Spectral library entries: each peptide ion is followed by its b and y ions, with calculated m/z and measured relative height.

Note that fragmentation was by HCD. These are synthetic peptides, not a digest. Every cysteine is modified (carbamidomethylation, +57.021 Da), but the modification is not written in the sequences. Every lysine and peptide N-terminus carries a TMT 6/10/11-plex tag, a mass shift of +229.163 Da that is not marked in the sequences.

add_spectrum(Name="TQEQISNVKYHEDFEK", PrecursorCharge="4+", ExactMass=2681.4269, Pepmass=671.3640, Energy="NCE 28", mzs=[326.697, 331.218, 376.276, 384.210, 448.732, 459.276, 505.318, 517.261, 518.617, 551.640, 588.319, 589.654, 596.333, 598.793, 618.665, 639.347, 652.387, 656.359, 677.690, 699.046, 716.378, 726.713, 743.935, 767.414, 769.727, 777.422, 825.467, 826.956, 829.462, 883.978, 893.996, 896.456, 916.494, 927.494, 984.036, 1030.537, 1033.515, 1196.578], intensities=[300, 500, 3701, 200, 200, 1600, 3100, 3300, 700, 800, 2400, 900, 5898, 1300, 2300, 9999, 4599, 1700, 8998, 400, 5400, 1999, 2900, 3999, 900, 2900, 3100, 800, 1000, 1899, 800, 3100, 400, 3601, 1000, 400, 800, 300], ion=["y3++", "b1", "y1", "y4++", "y5++", "b2", "y2", "y6++", "y8+++", "y9+++", "b3", "y10+++", "b11+++", "y7++", "y11+++", "b12+++", "y3", "y12+++", "b13+++", "y13+++", "b4", "b14+++", "b9++", "y4", "b15+++", "y8++", "b10++", "y9++", "b5", "y10++", "b11++", "y5", "b6", "y11++", "y12++", "b7", "y6", "y7"])

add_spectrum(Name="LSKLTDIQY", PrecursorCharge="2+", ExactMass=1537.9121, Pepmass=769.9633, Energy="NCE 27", mzs=[310.140, 343.254, 423.224, 430.286, 450.818, 501.342, 558.855, 615.397, 679.426, 787.544, 900.628, 1001.676, 1109.640, 1116.703, 1196.672, 1229.787], intensities=[500, 600, 100, 100, 400, 700, 9999, 3100, 7099, 300, 200, 100, 100, 800, 500, 700], ion=["y2", "b1", "y3", "b2", "b4++", "b5++", "b6++", "b7++", "b8++", "b3", "b4", "b5", "y7", "b6", "y8", "b7"])

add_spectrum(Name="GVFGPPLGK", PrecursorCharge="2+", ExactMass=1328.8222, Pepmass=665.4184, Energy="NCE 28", mzs=[287.192, 370.747, 376.276, 386.260, 433.297, 533.328, 546.381, 590.350, 643.434, 687.403, 740.487, 797.508, 897.540, 944.577, 954.561, 1043.645], intensities=[2300, 1600, 1600, 9999, 3401, 7402, 400, 9501, 2400, 1100, 7997, 6298, 1300, 4599, 500, 800], ion=["b1", "y5++", "y1", "b2", "y2", "b3", "y3", "b4", "y4", "b5", "y5", "y6", "b7", "y7", "b8", "y8"])

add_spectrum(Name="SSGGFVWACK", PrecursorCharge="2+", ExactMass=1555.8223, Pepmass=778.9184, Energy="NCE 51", mzs=[317.202, 376.276, 404.234, 461.256, 518.277, 536.306, 607.344, 665.346, 764.414, 793.423], intensities=[3701, 800, 2199, 3501, 9999, 900, 900, 4699, 900, 100], ion=["b1", "y1", "b2", "b3", "b4", "y2", "y3", "b5", "b6", "y4"])